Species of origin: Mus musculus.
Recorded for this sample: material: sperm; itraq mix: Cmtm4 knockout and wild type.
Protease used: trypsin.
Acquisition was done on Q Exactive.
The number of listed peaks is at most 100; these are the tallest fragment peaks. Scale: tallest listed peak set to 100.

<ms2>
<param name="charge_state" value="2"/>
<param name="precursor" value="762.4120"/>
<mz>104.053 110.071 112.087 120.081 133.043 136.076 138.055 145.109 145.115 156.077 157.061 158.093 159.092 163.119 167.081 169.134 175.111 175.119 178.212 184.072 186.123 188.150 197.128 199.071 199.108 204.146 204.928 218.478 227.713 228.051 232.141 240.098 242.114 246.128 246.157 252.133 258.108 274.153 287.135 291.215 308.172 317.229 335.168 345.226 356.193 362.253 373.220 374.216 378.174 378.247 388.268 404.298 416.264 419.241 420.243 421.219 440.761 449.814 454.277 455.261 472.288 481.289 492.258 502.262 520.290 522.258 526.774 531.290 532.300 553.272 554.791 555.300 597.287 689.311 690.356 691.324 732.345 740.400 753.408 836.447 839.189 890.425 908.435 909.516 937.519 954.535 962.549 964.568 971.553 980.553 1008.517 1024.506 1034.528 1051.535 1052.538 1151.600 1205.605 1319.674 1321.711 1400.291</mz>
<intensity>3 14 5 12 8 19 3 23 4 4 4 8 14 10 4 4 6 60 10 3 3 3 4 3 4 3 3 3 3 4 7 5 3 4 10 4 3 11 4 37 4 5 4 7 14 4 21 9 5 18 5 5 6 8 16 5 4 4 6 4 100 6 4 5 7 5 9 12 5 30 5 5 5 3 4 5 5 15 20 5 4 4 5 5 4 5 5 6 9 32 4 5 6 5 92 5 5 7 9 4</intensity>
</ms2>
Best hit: [iTRAQ4plex]-SLADLTAVDVPTR with a sodium ion in place of a proton (+21.982 Da); the site is not settled
How sure: probable
Protein: NADH dehydrogenase [ubiquinone] iron-sulfur protein 3, mitochondrial (Ndufs3, Q9DCT2)
Species: Mus musculus
Peaks accounted for: 175.119 (y1), 373.220 (y3), 472.288 (y4), 971.553 (y9), 232.141 (b1), 345.226 (b2), 416.264 (b3), 553.272 (b4), 1052.538 (b9), 1151.600 (b10), 158.093 (y1-NH3), 356.193 (y3-NH3), 454.277 (y4-H2O), 455.261 (y4-NH3), 740.400 (y7-NH3), 954.535 (y9-NH3), 1034.528 (b9-H2O), 204.146 (a1), 317.229 (a2), 388.268 (a3), 753.408 (precursor-H2O++), 169.134 (VP-CO internal), 197.128 (VP internal), 199.108 (PT internal), 112.087 (immonium R-NH3), 145.109 (whole tag)